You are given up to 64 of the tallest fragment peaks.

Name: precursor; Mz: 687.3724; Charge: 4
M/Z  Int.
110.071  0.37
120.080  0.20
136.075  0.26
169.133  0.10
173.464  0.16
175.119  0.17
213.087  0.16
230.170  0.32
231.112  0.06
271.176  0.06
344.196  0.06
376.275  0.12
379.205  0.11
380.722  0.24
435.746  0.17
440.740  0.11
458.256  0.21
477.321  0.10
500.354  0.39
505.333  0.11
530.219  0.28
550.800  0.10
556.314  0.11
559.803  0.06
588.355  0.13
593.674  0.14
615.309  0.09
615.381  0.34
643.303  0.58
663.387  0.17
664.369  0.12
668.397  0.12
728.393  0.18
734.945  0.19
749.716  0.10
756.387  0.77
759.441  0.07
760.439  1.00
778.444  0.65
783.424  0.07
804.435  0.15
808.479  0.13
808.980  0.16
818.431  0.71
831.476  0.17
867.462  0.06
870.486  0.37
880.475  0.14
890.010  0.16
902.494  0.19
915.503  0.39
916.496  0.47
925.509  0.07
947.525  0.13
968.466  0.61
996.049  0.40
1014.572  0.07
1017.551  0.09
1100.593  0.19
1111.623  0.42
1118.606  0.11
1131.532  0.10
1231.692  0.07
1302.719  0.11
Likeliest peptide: [+42.0106]-TDRDILPDYFK[+229.1629]PVHYDLVIR, 99%
Mods: acetylation on the N-terminus and a TMT 6/10/11-plex tag on K11 | Error: -3.2 ppm | Bonds covered: 14 of 19 | Protein match: Aminopeptidase (CTHT_0020550, G0S3C8) | Residues: 2-21 | Taxon: Chaetomium thermophilum | Residues the ladder does not order: T1-D4, L17-I19
Matched peaks:
175.119  y1
500.354  y4
615.381  y5
778.444  y6
915.503  y7
458.256  y7++
1014.572  y8
1111.623  y9
556.314  y9++
734.945  y10++
808.479  y11++
890.010  y12++
593.674  y12+++
947.525  y13++
996.049  y14++
664.369  y14+++
530.219  b4
643.303  b5
756.387  b6
968.466  b8
1131.532  b9
818.431  b11++
916.496  b13++
749.716  b16+++
271.176  y2-NH3
760.439  y6-H2O
380.722  y6-H2O++
615.309  a5
728.393  a6
213.087  internal PD
505.333  internal FK[+229.1629]
668.397  internal YFK[+229.1629]
783.424  internal DYFK[+229.1629]
880.475  internal PDYFK[+229.1629]
110.071  immonium H
120.080  immonium F
136.075  immonium Y
230.170  whole tag
808.980  y11++ isotope

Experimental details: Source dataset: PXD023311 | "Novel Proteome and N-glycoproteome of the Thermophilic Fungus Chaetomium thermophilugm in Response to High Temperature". organism=Thermochaetoides thermophila. Experimental condition: strain: CGMCC 3.17990; material: mycelium; medium: CCM medium; time: 3 days growth; temperature: 30, 50 and 55 °C mixed in one TMT set; fraction: 4. The protease here was trypsin. Setup: Q Exactive Plus, HCD.